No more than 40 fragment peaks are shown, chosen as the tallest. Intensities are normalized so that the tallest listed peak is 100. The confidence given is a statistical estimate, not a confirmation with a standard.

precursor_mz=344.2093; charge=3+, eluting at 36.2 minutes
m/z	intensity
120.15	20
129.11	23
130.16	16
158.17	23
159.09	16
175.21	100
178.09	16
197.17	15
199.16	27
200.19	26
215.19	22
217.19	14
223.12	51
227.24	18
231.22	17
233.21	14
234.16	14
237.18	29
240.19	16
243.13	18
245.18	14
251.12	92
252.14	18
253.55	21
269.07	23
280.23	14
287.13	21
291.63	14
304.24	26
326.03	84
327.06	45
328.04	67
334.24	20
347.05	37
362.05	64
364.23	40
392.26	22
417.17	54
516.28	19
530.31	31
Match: HLLHLLER
Probability correct: 0.99
Competing matches: none close
Molecular formula: C47H79N15O11; Calculated mass: 1029.6083 Da; Error: -2.2 ppm; Matched intensity: 36%; Bonds covered: 5 of 7; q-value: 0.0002; Organism: Homo sapiens; Neutral mass: 1029.606 Da; Order not fixed by the main ion series: H1-L3
Peak annotations: 175.21: y1, 251.12: b2 or b4^2+, 417.17: y3, 223.12: a2, 364.23: b3 or b6^2+, 530.31: y4, 304.24: y2, 287.13: y2-NH3, 334.24: y5^2+

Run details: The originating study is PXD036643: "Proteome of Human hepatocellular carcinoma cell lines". The sample was obtained from Homo sapiens. Conditions of this sample: run type: fraction series; strain: HCCLM3; material: cultured cells; health: hepatocellular carcinoma; medium: DMEM with 10% fetal bovine serum; extract: whole-cell lysate tryptic peptides, high-pH reversed-phase fractionated; fraction: 6. Peptides were generated by digestion with trypsin. For these measurements the instrument was Q Exactive HF and fragmentation was done by HCD. Expect fragment mass errors of up to 0.5 m/z.